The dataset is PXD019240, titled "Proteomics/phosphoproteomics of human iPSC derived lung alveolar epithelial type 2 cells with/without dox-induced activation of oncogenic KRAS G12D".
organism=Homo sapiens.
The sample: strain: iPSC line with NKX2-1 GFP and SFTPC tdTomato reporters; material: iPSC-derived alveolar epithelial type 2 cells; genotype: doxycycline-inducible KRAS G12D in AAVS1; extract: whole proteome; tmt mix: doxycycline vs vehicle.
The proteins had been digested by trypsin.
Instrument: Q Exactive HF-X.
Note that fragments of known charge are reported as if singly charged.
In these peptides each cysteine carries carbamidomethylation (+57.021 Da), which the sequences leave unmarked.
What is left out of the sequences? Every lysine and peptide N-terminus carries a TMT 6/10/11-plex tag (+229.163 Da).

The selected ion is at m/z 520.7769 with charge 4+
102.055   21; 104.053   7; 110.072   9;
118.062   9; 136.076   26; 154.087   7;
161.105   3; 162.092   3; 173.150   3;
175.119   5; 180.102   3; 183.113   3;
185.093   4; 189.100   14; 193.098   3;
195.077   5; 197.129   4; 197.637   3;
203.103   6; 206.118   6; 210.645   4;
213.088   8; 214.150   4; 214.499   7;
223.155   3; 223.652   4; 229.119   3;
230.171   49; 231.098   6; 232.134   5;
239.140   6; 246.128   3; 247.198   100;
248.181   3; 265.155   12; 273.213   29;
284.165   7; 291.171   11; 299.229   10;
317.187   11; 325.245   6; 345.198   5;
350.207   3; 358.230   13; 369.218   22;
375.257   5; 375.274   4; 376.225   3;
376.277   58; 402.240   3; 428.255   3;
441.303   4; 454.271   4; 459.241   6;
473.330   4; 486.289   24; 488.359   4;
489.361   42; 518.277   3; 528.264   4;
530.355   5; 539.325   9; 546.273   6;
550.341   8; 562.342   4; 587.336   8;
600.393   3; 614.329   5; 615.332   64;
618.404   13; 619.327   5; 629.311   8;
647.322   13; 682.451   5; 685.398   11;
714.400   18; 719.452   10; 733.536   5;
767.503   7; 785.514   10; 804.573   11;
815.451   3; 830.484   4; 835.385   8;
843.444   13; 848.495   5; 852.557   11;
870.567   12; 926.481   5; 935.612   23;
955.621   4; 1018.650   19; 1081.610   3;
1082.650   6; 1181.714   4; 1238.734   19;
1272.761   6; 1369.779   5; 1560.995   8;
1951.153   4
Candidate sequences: {"DNSTMGYM(+15.99)MAKK": "good, 95%"}
Chemical formula: C80[13C]12H153N18[15N]3O26S3; Monoisotopic mass: 2079.0771 Da; Precursor error: +0.7 ppm; Bond coverage: 10 of 11; Neutral mass: 2079.078 Da
Assignments:
104.053 imm(M)
136.076 imm(Y)
230.171 tag ion
345.198 b1
376.277 y1
459.241 b2
518.277 a3
528.264 b3-H2O
546.273 b3
619.327 a4
629.311 b4-H2O
647.322 b4
733.536 y2
804.573 y3
835.385 b6
935.612 y4
1018.650 y5-CH4SO
1082.650 y5
1181.714 y6-CH4SO
1238.734 y7-CH4SO
1369.779 y8-CH4SO